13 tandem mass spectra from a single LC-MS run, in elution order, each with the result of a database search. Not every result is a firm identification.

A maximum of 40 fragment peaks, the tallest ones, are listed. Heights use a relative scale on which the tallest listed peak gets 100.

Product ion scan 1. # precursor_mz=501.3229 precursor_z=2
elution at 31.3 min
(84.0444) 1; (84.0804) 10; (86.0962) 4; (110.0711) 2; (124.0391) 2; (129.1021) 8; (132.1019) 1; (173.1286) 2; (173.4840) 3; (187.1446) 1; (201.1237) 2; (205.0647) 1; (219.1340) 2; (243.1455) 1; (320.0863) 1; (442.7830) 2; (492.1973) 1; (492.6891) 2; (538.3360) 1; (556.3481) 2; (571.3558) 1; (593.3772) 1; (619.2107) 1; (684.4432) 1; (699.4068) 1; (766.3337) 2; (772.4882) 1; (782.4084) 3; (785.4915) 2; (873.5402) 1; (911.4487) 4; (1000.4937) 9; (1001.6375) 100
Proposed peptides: {"KTVNKITVV": "probable, 90%"}
Intensity explained: 70%; Source protein: Ubiquitin-conjugating enzyme E2 variant 3 (UEVLD, Q8IX04); Precursor neutral mass: 1000.631 Da; Stretches of unproven order: V3-K5
Peak identities:
(84.0444) 1 = ?; (84.0804) 10 = immonium K-17; (86.0962) 4 = immonium L/I; (110.0711) 2 = ?; (124.0391) 2 = ?; (129.1021) 8 = ?; (132.1019) 1 = ?; (173.1286) 2 = ?; (173.4840) 3 = ?; (187.1446) 1 = ?; (201.1237) 2 = ?; (205.0647) 1 = ?; (219.1340) 2 = ?; (243.1455) 1 = ?; (320.0863) 1 = ?; (442.7830) 2 = b8^2; (492.1973) 1 = ?; (492.6891) 2 = ?; (538.3360) 1 = ?; (556.3481) 2 = ?; (571.3558) 1 = b5; (593.3772) 1 = ?; (619.2107) 1 = ?; (684.4432) 1 = b6; (699.4068) 1 = ?; (766.3337) 2 = ?; (772.4882) 1 = y7; (782.4084) 3 = ?; (785.4915) 2 = b7; (873.5402) 1 = y8; (911.4487) 4 = ?; (1000.4937) 9 = ?; (1001.6375) 100 = prec

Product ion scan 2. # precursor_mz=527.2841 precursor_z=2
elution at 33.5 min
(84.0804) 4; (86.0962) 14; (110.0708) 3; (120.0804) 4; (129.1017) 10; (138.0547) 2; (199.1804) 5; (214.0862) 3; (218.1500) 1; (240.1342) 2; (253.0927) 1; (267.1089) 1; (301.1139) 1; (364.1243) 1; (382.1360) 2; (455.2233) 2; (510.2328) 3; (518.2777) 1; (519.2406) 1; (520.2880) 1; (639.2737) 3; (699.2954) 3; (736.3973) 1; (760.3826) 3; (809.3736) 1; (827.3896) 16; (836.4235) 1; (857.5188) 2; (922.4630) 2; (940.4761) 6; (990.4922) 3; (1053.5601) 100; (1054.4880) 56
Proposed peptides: {"LLKEDHEGL": "secure, 99%"}
Intensity explained: 63%; Source protein: Golgi-associated PDZ and coiled-coil motif-containing protein (GOPC, Q9HD26); Precursor neutral mass: 1052.554 Da; Stretches of unproven order: E4-D5, E7-G8
Peak identities:
(84.0804) 4 = immonium K-17; (86.0962) 14 = immonium L/I; (110.0708) 3 = immonium H; (120.0804) 4 = ?; (129.1017) 10 = ?; (138.0547) 2 = ?; (199.1804) 5 = a2; (214.0862) 3 = ?; (218.1500) 1 = ?; (240.1342) 2 = ?; (253.0927) 1 = ?; (267.1089) 1 = ?; (301.1139) 1 = ?; (364.1243) 1 = internal EDH-18; (382.1360) 2 = internal EDH; (455.2233) 2 = y4; (510.2328) 3 = internal KEDH; (518.2777) 1 = prec-18^2; (519.2406) 1 = ?; (520.2880) 1 = ?; (639.2737) 3 = ?; (699.2954) 3 = y6; (736.3973) 1 = b6; (760.3826) 3 = ?; (809.3736) 1 = y7-18; (827.3896) 16 = y7; (836.4235) 1 = ?; (857.5188) 2 = ?; (922.4630) 2 = b8; (940.4761) 6 = y8; (990.4922) 3 = ?; (1053.5601) 100 = prec; (1054.4880) 56 = ?

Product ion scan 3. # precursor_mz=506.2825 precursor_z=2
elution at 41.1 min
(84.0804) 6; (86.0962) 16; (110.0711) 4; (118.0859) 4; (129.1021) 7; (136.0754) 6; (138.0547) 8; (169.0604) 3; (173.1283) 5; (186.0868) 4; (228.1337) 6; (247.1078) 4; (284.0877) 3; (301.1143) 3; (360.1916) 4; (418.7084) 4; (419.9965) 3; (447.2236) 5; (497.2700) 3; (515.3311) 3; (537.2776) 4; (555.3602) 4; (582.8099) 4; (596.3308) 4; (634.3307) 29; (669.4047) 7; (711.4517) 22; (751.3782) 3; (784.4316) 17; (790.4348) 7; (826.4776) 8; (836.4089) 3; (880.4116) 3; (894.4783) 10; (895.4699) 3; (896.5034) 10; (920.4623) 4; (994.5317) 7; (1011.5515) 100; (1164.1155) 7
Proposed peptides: {"GQDPVLRQV": "secure, 99%"}
Intensity explained: 51%; Source protein: Single-stranded DNA-binding protein, mitochondrial (SSBP1, Q04837); Precursor neutral mass: 1010.550 Da; Stretches of unproven order: G1-Q2, P4-V5, L6-Q8
Peak identities:
(84.0804) 6 = ?; (86.0962) 16 = immonium L/I; (110.0711) 4 = ?; (118.0859) 4 = y1; (129.1021) 7 = ?; (136.0754) 6 = ?; (138.0547) 8 = ?; (169.0604) 3 = b2-17; (173.1283) 5 = ?; (186.0868) 4 = b2; (228.1337) 6 = y2-18; (247.1078) 4 = ?; (284.0877) 3 = b3-17; (301.1143) 3 = b3; (360.1916) 4 = ?; (418.7084) 4 = ?; (419.9965) 3 = ?; (447.2236) 5 = ?; (497.2700) 3 = ?; (515.3311) 3 = y4; (537.2776) 4 = ?; (555.3602) 4 = ?; (582.8099) 4 = ?; (596.3308) 4 = ?; (634.3307) 29 = ?; (669.4047) 7 = ?; (711.4517) 22 = y6; (751.3782) 3 = ?; (784.4316) 17 = ?; (790.4348) 7 = ?; (826.4776) 8 = y7; (836.4089) 3 = ?; (880.4116) 3 = ?; (894.4783) 10 = b8; (895.4699) 3 = ?; (896.5034) 10 = ?; (920.4623) 4 = ?; (994.5317) 7 = ?; (1011.5515) 100 = prec; (1164.1155) 7 = ?

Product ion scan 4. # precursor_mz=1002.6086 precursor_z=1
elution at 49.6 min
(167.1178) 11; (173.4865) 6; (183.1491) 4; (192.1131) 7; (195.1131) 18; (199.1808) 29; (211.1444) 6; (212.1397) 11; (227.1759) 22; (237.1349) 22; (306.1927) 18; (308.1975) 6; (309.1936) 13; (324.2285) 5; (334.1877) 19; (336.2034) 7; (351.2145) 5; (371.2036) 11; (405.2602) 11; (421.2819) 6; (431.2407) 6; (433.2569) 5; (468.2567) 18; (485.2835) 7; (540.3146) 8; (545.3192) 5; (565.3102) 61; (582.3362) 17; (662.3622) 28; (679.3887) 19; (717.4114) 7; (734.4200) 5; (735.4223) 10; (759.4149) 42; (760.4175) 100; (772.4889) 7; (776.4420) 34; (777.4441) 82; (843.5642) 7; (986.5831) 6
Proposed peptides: {"LLPPPPRVGG": "probable, 90%"}
Intensity explained: 48%; Source protein: Integrin alpha-5 (ITGA5, P08648); Precursor neutral mass: 1001.601 Da; Stretches of unproven order: P6-G10
Peak identities:
(167.1178) 11 = internal PP-28; (173.4865) 6 = ?; (183.1491) 4 = internal LP-28; (192.1131) 7 = ?; (195.1131) 18 = internal PP; (199.1808) 29 = a2; (211.1444) 6 = internal LP; (212.1397) 11 = ?; (227.1759) 22 = b2; (237.1349) 22 = ?; (306.1927) 18 = ?; (308.1975) 6 = internal LPP; (309.1936) 13 = ?; (324.2285) 5 = b3; (334.1877) 19 = ?; (336.2034) 7 = ?; (351.2145) 5 = internal PPR; (371.2036) 11 = ?; (405.2602) 11 = ?; (421.2819) 6 = b4; (431.2407) 6 = ?; (433.2569) 5 = ?; (468.2567) 18 = y5-17; (485.2835) 7 = y5; (540.3146) 8 = ?; (545.3192) 5 = internal PPPPR; (565.3102) 61 = y6-17; (582.3362) 17 = y6; (662.3622) 28 = y7-17; (679.3887) 19 = y7; (717.4114) 7 = ?; (734.4200) 5 = ?; (735.4223) 10 = ?; (759.4149) 42 = y8-17; (760.4175) 100 = ?; (772.4889) 7 = ?; (776.4420) 34 = y8; (777.4441) 82 = ?; (843.5642) 7 = ?; (986.5831) 6 = ?

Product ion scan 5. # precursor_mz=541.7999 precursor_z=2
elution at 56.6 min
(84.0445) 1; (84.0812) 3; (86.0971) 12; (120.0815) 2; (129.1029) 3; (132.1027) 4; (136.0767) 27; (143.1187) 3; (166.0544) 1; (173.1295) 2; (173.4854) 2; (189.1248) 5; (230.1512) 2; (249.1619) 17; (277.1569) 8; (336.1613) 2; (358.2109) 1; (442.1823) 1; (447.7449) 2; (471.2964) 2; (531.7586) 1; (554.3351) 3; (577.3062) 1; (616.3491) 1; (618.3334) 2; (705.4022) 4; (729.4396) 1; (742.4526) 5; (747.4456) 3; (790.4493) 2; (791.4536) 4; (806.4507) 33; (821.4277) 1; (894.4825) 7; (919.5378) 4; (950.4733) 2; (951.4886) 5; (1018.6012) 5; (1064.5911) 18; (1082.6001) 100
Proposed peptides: {"YLTKQLM[Oxidation]GL": "secure, 99%"}
Intensity explained: 81%; Source protein: Histone deacetylase 4 (HDAC4, P56524); Precursor neutral mass: 1081.585 Da; Stretches of unproven order: Q5-L6
Peak identities:
(84.0445) 1 = immonium Q-17; (84.0812) 3 = immonium K-17; (86.0971) 12 = immonium L/I; (120.0815) 2 = ?; (129.1029) 3 = ?; (132.1027) 4 = y1; (136.0767) 27 = immonium Y; (143.1187) 3 = ?; (166.0544) 1 = ?; (173.1295) 2 = ?; (173.4854) 2 = ?; (189.1248) 5 = y2; (230.1512) 2 = internal TK; (249.1619) 17 = a2; (277.1569) 8 = b2; (336.1613) 2 = y3; (358.2109) 1 = internal TKQ; (442.1823) 1 = ?; (447.7449) 2 = b7^2; (471.2964) 2 = internal LTKQ; (531.7586) 1 = ?; (554.3351) 3 = ?; (577.3062) 1 = y5; (616.3491) 1 = b5-18; (618.3334) 2 = ?; (705.4022) 4 = y6; (729.4396) 1 = b6-18; (742.4526) 5 = y7-64; (747.4456) 3 = b6; (790.4493) 2 = ?; (791.4536) 4 = ?; (806.4507) 33 = y7; (821.4277) 1 = ?; (894.4825) 7 = b7; (919.5378) 4 = y8; (950.4733) 2 = ?; (951.4886) 5 = ?; (1018.6012) 5 = ?; (1064.5911) 18 = ?; (1082.6001) 100 = prec

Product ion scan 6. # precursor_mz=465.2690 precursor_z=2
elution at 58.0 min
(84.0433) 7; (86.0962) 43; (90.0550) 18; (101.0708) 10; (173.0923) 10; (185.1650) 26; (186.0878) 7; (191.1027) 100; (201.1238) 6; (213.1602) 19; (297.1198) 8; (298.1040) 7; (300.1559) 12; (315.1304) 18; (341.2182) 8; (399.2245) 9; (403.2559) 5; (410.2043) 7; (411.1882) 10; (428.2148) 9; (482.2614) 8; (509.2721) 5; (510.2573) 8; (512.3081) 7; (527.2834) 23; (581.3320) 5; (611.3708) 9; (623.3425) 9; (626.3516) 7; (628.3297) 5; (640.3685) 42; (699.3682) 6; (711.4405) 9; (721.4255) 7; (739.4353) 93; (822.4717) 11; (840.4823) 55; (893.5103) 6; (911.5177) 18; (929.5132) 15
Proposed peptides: {"LVQGELVTA": "secure, 99%"}
Intensity explained: 85%; Source protein: Alpha-adducin (ADD1, P35611); Precursor neutral mass: 928.523 Da; Stretches of unproven order: L1-V2, G4-E5
Peak identities:
(84.0433) 7 = immonium E-18; (86.0962) 43 = immonium L/I; (90.0550) 18 = y1; (101.0708) 10 = immonium Q; (173.0923) 10 = y2-18; (185.1650) 26 = a2; (186.0878) 7 = internal QG; (191.1027) 100 = y2; (201.1238) 6 = internal VT; (213.1602) 19 = b2; (297.1198) 8 = internal QGE-18; (298.1040) 7 = ?; (300.1559) 12 = internal GEL; (315.1304) 18 = internal QGE; (341.2182) 8 = b3; (399.2245) 9 = internal GELV; (403.2559) 5 = y4; (410.2043) 7 = ?; (411.1882) 10 = ?; (428.2148) 9 = internal QGEL; (482.2614) 8 = ?; (509.2721) 5 = b5-18; (510.2573) 8 = b5-17; (512.3081) 7 = ?; (527.2834) 23 = b5; (581.3320) 5 = ?; (611.3708) 9 = ?; (623.3425) 9 = b6-17; (626.3516) 7 = ?; (628.3297) 5 = ?; (640.3685) 42 = b6; (699.3682) 6 = y7-18; (711.4405) 9 = a7; (721.4255) 7 = b7-18; (739.4353) 93 = b7; (822.4717) 11 = b8-18; (840.4823) 55 = b8; (893.5103) 6 = ?; (911.5177) 18 = ?; (929.5132) 15 = ?

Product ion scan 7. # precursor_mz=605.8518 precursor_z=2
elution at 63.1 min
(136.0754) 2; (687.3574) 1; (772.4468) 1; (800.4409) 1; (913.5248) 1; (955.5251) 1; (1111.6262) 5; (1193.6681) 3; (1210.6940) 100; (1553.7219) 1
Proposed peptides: none found
Precursor neutral mass: 1209.689 Da

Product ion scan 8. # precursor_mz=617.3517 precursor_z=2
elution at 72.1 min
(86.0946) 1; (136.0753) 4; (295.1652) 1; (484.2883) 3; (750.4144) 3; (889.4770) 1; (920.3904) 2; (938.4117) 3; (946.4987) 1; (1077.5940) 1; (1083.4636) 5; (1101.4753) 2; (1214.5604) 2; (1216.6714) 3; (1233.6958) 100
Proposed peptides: {"RLVDYLEGIR": "probable, 90%"}
Intensity explained: 86%; Source protein: Cytochrome c oxidase assembly factor 7 (COA7, Q96BR5); Precursor neutral mass: 1232.689 Da; Stretches of unproven order: L2-D4, Y5-E7, I9-R10
Peak identities:
(86.0946) 1 = immonium L/I; (136.0753) 4 = immonium Y; (295.1652) 1 = ?; (484.2883) 3 = b4; (750.4144) 3 = y6; (889.4770) 1 = b7; (920.3904) 2 = ?; (938.4117) 3 = ?; (946.4987) 1 = b8; (1077.5940) 1 = y9; (1083.4636) 5 = ?; (1101.4753) 2 = ?; (1214.5604) 2 = ?; (1216.6714) 3 = ?; (1233.6958) 100 = prec

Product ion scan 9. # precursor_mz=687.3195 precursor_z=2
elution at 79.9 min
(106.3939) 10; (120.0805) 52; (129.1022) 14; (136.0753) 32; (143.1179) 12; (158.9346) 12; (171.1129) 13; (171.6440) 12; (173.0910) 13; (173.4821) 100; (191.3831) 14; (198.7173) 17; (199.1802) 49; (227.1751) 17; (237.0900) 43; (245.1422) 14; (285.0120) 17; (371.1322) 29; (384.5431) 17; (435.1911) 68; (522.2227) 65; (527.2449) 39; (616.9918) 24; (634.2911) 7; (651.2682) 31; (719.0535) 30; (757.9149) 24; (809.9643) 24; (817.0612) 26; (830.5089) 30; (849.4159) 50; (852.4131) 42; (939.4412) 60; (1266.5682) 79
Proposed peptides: {"LLYEGFESPTM[Oxidation]A": "probable, 90%"}
Intensity explained: 51%; Source protein: Bromodomain-containing protein 2 (BRD2, P25440); Precursor neutral mass: 1372.624 Da; Stretches of unproven order: Y3-F6, P9-T10, M11-A12
Peak identities:
(106.3939) 10 = ?; (120.0805) 52 = immonium F; (129.1022) 14 = ?; (136.0753) 32 = immonium Y; (143.1179) 12 = ?; (158.9346) 12 = ?; (171.1129) 13 = ?; (171.6440) 12 = ?; (173.0910) 13 = y2-64; (173.4821) 100 = ?; (191.3831) 14 = ?; (198.7173) 17 = ?; (199.1802) 49 = a2; (227.1751) 17 = b2; (237.0900) 43 = y2; (245.1422) 14 = ?; (285.0120) 17 = ?; (371.1322) 29 = ?; (384.5431) 17 = ?; (435.1911) 68 = y4; (522.2227) 65 = y5; (527.2449) 39 = ?; (616.9918) 24 = ?; (634.2911) 7 = ?; (651.2682) 31 = y6; (719.0535) 30 = ?; (757.9149) 24 = ?; (809.9643) 24 = ?; (817.0612) 26 = ?; (830.5089) 30 = ?; (849.4159) 50 = ?; (852.4131) 42 = b7; (939.4412) 60 = b8; (1266.5682) 79 = b11-18

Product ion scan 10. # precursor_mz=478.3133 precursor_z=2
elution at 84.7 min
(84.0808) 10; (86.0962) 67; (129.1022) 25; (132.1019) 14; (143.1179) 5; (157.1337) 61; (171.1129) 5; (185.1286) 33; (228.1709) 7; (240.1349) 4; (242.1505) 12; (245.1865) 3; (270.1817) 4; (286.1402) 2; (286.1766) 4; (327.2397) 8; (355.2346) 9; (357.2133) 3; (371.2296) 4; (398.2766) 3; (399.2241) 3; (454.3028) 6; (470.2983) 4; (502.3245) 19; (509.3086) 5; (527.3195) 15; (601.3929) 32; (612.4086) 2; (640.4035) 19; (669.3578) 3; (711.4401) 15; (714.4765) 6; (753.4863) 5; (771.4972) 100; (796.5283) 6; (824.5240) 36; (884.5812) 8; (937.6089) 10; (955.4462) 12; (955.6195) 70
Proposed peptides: {"ALGLVKELL": "secure, 99%"}
Intensity explained: 84%; Source protein: Rho guanine nucleotide exchange factor 2 (ARHGEF2, Q92974); Precursor neutral mass: 954.612 Da; Stretches of unproven order: K6-E7
Peak identities:
(84.0808) 10 = immonium K-17; (86.0962) 67 = immonium L/I; (129.1022) 25 = ?; (132.1019) 14 = y1; (143.1179) 5 = internal LG-28; (157.1337) 61 = a2; (171.1129) 5 = internal LG; (185.1286) 33 = b2; (228.1709) 7 = internal VK; (240.1349) 4 = ?; (242.1505) 12 = b3; (245.1865) 3 = y2; (270.1817) 4 = internal GLV; (286.1402) 2 = ?; (286.1766) 4 = ?; (327.2397) 8 = a4; (355.2346) 9 = b4; (357.2133) 3 = internal VKE; (371.2296) 4 = internal KEL; (398.2766) 3 = internal GLVK; (399.2241) 3 = ?; (454.3028) 6 = b5; (470.2983) 4 = internal LVKE; (502.3245) 19 = y4; (509.3086) 5 = ?; (527.3195) 15 = ?; (601.3929) 32 = y5; (612.4086) 2 = ?; (640.4035) 19 = ?; (669.3578) 3 = ?; (711.4401) 15 = b7; (714.4765) 6 = y6; (753.4863) 5 = y7-18; (771.4972) 100 = y7; (796.5283) 6 = a8; (824.5240) 36 = b8; (884.5812) 8 = y8; (937.6089) 10 = ?; (955.4462) 12 = ?; (955.6195) 70 = prec

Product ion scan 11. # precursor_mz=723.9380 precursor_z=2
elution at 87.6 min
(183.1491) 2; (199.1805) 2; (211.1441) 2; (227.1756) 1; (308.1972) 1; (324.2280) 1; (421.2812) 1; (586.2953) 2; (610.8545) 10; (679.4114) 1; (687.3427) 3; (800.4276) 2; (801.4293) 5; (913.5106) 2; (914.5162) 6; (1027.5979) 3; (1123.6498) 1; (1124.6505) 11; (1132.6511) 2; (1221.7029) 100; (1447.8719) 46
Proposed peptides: {"LLPPLLLTPRAGDA": "probable, 90%"}
Intensity explained: 13%; Source protein: Prokineticin-2 (PROK2, Q9HC23); Precursor neutral mass: 1445.861 Da; Stretches of unproven order: P9-D13
Peak identities:
(183.1491) 2 = ?; (199.1805) 2 = a2; (211.1441) 2 = ?; (227.1756) 1 = b2; (308.1972) 1 = ?; (324.2280) 1 = b3; (421.2812) 1 = b4; (586.2953) 2 = y6; (610.8545) 10 = y12^2; (679.4114) 1 = b13^2; (687.3427) 3 = y7; (800.4276) 2 = y8; (801.4293) 5 = ?; (913.5106) 2 = y9; (914.5162) 6 = ?; (1027.5979) 3 = ?; (1123.6498) 1 = y11; (1124.6505) 11 = ?; (1132.6511) 2 = ?; (1221.7029) 100 = ?; (1447.8719) 46 = ?

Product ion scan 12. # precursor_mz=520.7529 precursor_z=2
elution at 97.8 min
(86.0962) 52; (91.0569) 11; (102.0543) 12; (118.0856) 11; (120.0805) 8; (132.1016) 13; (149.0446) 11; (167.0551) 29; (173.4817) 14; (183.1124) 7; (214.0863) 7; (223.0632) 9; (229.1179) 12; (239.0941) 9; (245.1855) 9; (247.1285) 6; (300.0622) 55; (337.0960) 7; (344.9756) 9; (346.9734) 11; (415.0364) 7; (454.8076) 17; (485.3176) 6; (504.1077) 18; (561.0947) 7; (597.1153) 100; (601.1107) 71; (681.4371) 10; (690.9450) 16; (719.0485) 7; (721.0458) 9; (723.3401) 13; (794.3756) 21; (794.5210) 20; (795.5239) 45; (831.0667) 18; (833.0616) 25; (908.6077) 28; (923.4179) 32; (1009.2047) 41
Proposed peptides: {"FM[Oxidation]LSDLAEV": "probable, 90%"}
Intensity explained: 21%; Source protein: Cyclin-dependent kinase 20 (CDK20, Q8IZL9); Precursor neutral mass: 1039.491 Da; Stretches of unproven order: F1-L6
Peak identities:
(86.0962) 52 = immonium L/I; (91.0569) 11 = ?; (102.0543) 12 = immonium E; (118.0856) 11 = y1; (120.0805) 8 = immonium F; (132.1016) 13 = ?; (149.0446) 11 = ?; (167.0551) 29 = ?; (173.4817) 14 = ?; (183.1124) 7 = ?; (214.0863) 7 = ?; (223.0632) 9 = ?; (229.1179) 12 = y2-18; (239.0941) 9 = ?; (245.1855) 9 = ?; (247.1285) 6 = y2; (300.0622) 55 = ?; (337.0960) 7 = ?; (344.9756) 9 = ?; (346.9734) 11 = ?; (415.0364) 7 = ?; (454.8076) 17 = ?; (485.3176) 6 = ?; (504.1077) 18 = ?; (561.0947) 7 = ?; (597.1153) 100 = ?; (601.1107) 71 = ?; (681.4371) 10 = ?; (690.9450) 16 = ?; (719.0485) 7 = ?; (721.0458) 9 = ?; (723.3401) 13 = b6; (794.3756) 21 = b7; (794.5210) 20 = ?; (795.5239) 45 = ?; (831.0667) 18 = ?; (833.0616) 25 = ?; (908.6077) 28 = ?; (923.4179) 32 = b8; (1009.2047) 41 = ?

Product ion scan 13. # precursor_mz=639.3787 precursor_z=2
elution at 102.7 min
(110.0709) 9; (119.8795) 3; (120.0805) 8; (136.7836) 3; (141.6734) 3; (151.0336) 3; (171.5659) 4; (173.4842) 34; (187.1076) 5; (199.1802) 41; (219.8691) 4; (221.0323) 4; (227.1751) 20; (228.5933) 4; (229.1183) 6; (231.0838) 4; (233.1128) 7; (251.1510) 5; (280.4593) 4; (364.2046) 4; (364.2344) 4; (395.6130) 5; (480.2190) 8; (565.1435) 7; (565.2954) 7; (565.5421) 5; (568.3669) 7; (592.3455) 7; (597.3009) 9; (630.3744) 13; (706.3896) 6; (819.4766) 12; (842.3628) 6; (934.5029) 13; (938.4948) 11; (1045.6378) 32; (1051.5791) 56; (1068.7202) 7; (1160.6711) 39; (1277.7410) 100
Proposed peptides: {"LILDIIHNIDV": "secure, 99%"}
Intensity explained: 69%; Source protein: Cytoplasmic dynein 2 heavy chain 1 (DYNC2H1, Q8NCM8); Precursor neutral mass: 1276.743 Da; Stretches of unproven order: D4-I5, H7-I9
Peak identities:
(110.0709) 9 = immonium H; (119.8795) 3 = ?; (120.0805) 8 = ?; (136.7836) 3 = ?; (141.6734) 3 = ?; (151.0336) 3 = ?; (171.5659) 4 = ?; (173.4842) 34 = ?; (187.1076) 5 = ?; (199.1802) 41 = a2; (219.8691) 4 = ?; (221.0323) 4 = ?; (227.1751) 20 = b2; (228.5933) 4 = ?; (229.1183) 6 = internal LD; (231.0838) 4 = ?; (233.1128) 7 = y2; (251.1510) 5 = internal IH; (280.4593) 4 = ?; (364.2046) 4 = ?; (364.2344) 4 = internal IIH; (395.6130) 5 = ?; (480.2190) 8 = internal HNID; (565.1435) 7 = ?; (565.2954) 7 = ?; (565.5421) 5 = ?; (568.3669) 7 = b5; (592.3455) 7 = ?; (597.3009) 9 = y5; (630.3744) 13 = prec-18^2; (706.3896) 6 = ?; (819.4766) 12 = ?; (842.3628) 6 = ?; (934.5029) 13 = ?; (938.4948) 11 = y8; (1045.6378) 32 = b9; (1051.5791) 56 = y9; (1068.7202) 7 = ?; (1160.6711) 39 = b10; (1277.7410) 100 = prec

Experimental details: Biological source: Homo sapiens. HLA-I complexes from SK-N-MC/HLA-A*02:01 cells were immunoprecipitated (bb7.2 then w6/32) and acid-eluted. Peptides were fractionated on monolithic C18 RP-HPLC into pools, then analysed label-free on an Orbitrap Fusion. Conditions of this sample: run type: fraction series; strain: SK-N-MC expressing HLA-A*02:01; material: cells; health: Ewing sarcoma; treatment: untreated; extract: HLA class I peptides (bb7.2 immunoprecipitation); fraction: 5. Was there a digestion step? No, the peptides were measured without protease treatment. Instrument used: Orbitrap Fusion.